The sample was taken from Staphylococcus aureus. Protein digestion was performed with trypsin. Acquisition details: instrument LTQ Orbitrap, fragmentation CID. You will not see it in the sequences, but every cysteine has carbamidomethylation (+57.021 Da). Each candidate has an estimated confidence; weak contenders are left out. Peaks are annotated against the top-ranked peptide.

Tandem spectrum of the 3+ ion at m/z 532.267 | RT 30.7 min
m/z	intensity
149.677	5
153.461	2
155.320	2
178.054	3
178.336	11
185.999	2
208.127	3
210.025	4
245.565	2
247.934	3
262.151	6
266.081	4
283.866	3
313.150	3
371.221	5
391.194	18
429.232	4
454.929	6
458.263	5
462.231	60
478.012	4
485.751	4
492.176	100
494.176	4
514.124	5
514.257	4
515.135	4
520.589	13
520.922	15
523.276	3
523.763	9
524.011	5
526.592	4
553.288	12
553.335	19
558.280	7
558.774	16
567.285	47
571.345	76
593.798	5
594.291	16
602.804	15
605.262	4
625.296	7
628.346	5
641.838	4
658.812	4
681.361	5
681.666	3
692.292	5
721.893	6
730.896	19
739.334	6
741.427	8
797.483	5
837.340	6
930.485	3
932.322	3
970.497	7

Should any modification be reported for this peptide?
No, none.

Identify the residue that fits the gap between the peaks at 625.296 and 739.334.
The step is 114.038; asparagine (N) has residue mass 114.043 and matches it.

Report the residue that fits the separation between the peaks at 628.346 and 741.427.
Gap of 113.081 observed, consistent with residue mass 113.084 for leucine or isoleucine (L/I).

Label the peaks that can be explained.
462.231: y4
567.285: b9(2+)
391.194: y3
558.774: b9-NH3(2+)
594.291: b10-NH3(2+)
602.804: b10(2+)
741.427: b6
558.280: b9-H2O(2+)
625.296: y5
970.497: b8
262.151: y2
739.334: y6
837.340: y7-NH3
593.798: b10-H2O(2+)
628.346: b5
371.221: b6(2+)
526.592: p-NH3(3+)
485.751: b8(2+)
658.812: b11-NH3(2+)
313.150: y5(2+)

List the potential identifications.
* YHLTLLDNYAESR, 0.99